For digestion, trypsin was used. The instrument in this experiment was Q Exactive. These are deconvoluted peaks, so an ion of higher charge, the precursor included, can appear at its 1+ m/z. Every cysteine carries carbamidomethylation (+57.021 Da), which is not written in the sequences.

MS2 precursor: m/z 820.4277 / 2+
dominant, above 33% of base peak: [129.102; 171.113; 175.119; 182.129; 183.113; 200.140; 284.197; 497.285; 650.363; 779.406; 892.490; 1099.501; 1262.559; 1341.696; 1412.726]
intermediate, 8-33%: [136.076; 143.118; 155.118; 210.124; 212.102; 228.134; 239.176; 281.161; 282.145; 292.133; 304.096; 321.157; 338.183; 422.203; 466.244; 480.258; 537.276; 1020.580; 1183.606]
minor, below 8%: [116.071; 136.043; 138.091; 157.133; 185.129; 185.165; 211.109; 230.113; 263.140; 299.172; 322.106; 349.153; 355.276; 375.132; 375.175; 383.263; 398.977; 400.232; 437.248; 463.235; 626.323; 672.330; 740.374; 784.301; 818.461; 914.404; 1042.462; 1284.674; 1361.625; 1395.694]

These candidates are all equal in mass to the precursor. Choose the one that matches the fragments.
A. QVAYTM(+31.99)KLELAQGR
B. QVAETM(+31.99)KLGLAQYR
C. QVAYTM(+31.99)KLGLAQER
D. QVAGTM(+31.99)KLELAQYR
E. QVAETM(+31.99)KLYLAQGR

QVAGTM(+31.99)KLELAQYR, candidate D.

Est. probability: 90%
Identified fragments: {"y1": 175.119, "y2": 338.183, "y3": 466.244, "y4": 537.276, "y5": 650.363, "y6": 779.406, "y7": 892.490, "y8": 1020.580, "y9": 1183.606, "y10": 1284.674, "y11": 1341.696, "y12": 1412.726, "b2": 228.134, "b3": 299.172, "y2-NH3": 321.157, "y12-NH3": 1395.694, "b2-H2O": 210.124, "b2-NH3": 211.109, "b3-H2O": 281.161, "b3-NH3": 282.145, "a2": 200.140, "internal-VA-CO": 143.118, "internal-LA-CO": 157.133, "internal-VA": 171.113, "internal-LA": 185.129, "internal-AGT-H2O": 212.102, "internal-AGT": 230.113, "internal-M(+31.99)K": 292.133, "internal-GTM(+31.99)-H2O": 304.096, "internal-GTM(+31.99)": 322.106, "Imm-Y": 136.076}